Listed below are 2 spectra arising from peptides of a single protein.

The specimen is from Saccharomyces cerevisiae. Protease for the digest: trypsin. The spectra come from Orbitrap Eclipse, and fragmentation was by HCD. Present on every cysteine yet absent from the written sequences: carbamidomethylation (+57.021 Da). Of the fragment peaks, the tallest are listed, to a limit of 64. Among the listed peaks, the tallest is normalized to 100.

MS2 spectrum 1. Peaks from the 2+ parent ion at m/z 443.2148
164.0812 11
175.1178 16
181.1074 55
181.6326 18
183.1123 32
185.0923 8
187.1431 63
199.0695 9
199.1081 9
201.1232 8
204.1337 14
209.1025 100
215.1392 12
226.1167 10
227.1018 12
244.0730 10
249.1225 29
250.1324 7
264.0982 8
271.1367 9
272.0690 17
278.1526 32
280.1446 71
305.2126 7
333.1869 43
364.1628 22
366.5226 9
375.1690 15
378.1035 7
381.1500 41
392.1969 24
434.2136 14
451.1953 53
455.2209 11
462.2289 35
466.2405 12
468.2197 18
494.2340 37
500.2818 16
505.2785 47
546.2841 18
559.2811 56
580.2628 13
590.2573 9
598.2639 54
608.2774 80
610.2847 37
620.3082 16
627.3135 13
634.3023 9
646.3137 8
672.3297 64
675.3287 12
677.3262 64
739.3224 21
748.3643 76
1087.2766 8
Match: HAGN[+0.9840]LNMK
Chance of being right: 99%
Fragment assignments: {"209.1025": "b2", "608.2774": "b6", "748.3643": "y7", "677.3262": "y6", "181.1074": "a2", "505.2785": "y4", "381.1500": "b4", "494.2340": "b5", "278.1526": "y2", "392.1969": "y3", "739.3224": "b7", "620.3082": "y5", "375.1690": "y3-NH3", "434.2136": "p-H2O^2+", "466.2405": "a5"}

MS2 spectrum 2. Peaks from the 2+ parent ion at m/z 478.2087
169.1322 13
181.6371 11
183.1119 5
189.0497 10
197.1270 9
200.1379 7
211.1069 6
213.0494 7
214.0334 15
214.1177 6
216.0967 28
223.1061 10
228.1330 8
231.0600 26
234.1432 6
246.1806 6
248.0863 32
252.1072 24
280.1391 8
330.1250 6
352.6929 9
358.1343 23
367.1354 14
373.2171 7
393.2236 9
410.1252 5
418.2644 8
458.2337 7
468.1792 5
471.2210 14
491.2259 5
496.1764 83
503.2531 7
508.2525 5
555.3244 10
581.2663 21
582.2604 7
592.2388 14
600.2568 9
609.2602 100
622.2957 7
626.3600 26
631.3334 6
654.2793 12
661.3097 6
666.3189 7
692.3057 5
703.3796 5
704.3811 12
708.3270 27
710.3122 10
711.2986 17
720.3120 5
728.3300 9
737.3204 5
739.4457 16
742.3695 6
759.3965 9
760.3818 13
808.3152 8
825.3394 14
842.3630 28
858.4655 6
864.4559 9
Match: NHDEIVND
Chance of being right: 95%
Fragment assignments: {"609.2602": "b5", "496.1764": "b4", "248.0863": "y2", "708.3270": "b6", "231.0600": "y2-NH3", "252.1072": "b2", "581.2663": "a5", "592.2388": "b5-NH3", "367.1354": "b3", "330.1250": "y3-NH3", "468.1792": "a4"}

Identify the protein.
Protein disulfide-isomerase (PDI1, P17967).

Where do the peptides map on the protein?
HAGNLNMK (301-308), NHDEIVND (385-392).

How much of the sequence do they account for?
They cover 16 of 522 residues (3%).